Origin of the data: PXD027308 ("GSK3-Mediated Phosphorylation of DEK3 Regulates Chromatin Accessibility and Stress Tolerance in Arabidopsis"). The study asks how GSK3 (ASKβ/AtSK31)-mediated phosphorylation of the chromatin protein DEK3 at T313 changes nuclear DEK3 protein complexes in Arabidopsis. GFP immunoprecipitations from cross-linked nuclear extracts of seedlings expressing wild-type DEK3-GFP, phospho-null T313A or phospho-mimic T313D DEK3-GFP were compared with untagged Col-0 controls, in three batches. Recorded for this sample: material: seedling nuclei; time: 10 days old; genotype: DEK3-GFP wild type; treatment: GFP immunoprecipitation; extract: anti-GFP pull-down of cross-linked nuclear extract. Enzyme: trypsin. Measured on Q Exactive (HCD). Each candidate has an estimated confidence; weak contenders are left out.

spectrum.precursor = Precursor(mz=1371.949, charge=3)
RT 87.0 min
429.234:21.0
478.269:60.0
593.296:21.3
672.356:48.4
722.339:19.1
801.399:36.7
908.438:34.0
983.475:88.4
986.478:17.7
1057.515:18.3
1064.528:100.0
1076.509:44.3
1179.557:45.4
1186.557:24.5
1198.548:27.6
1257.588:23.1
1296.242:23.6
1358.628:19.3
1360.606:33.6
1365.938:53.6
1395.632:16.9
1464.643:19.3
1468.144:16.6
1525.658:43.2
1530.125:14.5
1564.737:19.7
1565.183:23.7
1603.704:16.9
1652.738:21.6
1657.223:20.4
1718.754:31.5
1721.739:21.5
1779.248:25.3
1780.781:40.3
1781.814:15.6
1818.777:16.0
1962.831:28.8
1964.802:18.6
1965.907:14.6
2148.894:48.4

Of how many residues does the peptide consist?
Residues: 38.

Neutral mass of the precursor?
Multiplying (m/z − 1.00728) by 3 gives a neutral mass of 4112.825 Da.

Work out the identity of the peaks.
y4: 478.27
y5: 593.30
y6: 722.34
y8: 908.44
y10: 1064.53
y11: 1179.56
y13: 1395.63
y15: 1652.74
y18^2: 983.48
y20^2: 1076.51
y22^2: 1198.55
y27^2: 1464.64
y31^2: 1657.22
y32^2: 1721.74
y33^2: 1779.25
b4: 429.23
b6: 672.36
b7: 801.40
b9: 986.48
b10: 1057.52
b11: 1186.56
b12: 1257.59
b16: 1718.75
b18: 1962.83
b20: 2148.89
b27^2: 1468.14
b28^2: 1525.66
b34^2: 1818.78
prec-18^3: 1365.94

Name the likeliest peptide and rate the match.
1. VEVTKDEGQAEATNMDEDADGKKEQTDDGVSVEDTVMK, probability 99%

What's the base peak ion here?
m/z 1064.528 is due to y10, that is, the last 10 residues (GVSVEDTVMK), charge 1+.